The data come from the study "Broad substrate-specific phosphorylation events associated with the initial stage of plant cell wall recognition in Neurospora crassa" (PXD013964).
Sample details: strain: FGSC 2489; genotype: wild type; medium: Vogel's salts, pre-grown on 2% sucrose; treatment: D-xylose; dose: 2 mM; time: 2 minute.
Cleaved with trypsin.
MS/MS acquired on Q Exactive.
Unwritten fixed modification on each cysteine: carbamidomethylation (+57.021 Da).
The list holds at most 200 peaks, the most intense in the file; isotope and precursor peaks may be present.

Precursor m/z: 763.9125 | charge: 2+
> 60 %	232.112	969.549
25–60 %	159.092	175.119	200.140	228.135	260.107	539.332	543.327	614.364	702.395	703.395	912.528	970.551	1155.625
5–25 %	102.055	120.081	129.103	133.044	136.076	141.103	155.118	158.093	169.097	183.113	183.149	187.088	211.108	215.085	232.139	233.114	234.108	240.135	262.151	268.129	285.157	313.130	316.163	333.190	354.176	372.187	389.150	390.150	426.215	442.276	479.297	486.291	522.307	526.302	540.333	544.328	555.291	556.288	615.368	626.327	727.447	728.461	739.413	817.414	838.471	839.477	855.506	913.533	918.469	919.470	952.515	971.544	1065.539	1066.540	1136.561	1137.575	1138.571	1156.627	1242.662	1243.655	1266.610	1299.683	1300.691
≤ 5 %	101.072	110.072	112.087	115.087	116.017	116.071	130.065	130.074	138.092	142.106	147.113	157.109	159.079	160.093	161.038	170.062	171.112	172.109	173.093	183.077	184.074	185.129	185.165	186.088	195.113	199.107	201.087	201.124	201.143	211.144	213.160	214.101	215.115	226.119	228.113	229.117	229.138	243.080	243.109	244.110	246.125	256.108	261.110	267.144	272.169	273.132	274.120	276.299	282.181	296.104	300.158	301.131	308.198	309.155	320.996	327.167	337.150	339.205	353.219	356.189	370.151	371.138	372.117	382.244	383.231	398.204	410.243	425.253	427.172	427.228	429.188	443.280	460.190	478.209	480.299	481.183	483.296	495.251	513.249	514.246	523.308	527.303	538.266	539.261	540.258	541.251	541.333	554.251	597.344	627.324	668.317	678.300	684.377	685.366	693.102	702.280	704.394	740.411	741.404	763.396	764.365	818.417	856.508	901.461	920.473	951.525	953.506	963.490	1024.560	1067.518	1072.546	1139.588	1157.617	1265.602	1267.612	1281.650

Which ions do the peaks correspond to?
969.55  y10
200.14  a2
543.33  y5
228.14  b2
614.36  y6
159.09  immonium W
970.55  y10 isotope
1155.63  y11
912.53  y9
175.12  y1
727.45  y7
1299.68  y13
285.16  b3
544.33  y5 isotope
211.11  b2-NH3
526.30  y5-NH3
141.10  int. AP-CO
333.19  y3
1156.63  y11 isotope
1242.66  y12
615.37  y6 isotope
1300.69  y13 isotope
913.53  y9 isotope
262.15  y2
855.51  y8
372.19  b4
169.10  int. AP
183.15  int. PI-CO
316.16  y3-NH3
268.13  b3-NH3
354.18  b4-H2O
1243.66  y12 isotope
952.52  y10-NH3
158.09  y1-NH3
282.18  int. IAP
211.14  int. PI
243.11  int. GGQ
201.14  a2 isotope
229.14  b2 isotope
274.12  int. SW
856.51  y8 isotope
540.26  b5-H2O
101.07  immonium Q
186.09  int. GQ
157.11  y1-H2O
112.09  immonium R-NH3
353.22  int. APIA
527.30  y5-NH3 isotope
244.11  int. WG
301.13  int. WGG
267.14  b3-H2O
171.11  int. LG
256.11  int. SW-H2O
410.24  int. QIAP
142.11  int. AP-CO isotope
246.13  int. SW-CO
429.19  int. WGGQ
185.13  int. IA

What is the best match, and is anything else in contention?
* NLGSWGGQIAPIASR - 90%

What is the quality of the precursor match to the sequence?
The expected m/z is 763.9073, making the error +6.8 ppm.

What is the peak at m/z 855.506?
m/z 855.506 is labelled y8, which refers to the last 8 residues (QIAPIASR), charge 1+.

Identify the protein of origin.
BAR domain-containing protein (NCU11369, V5IM28), residues 10 to 24.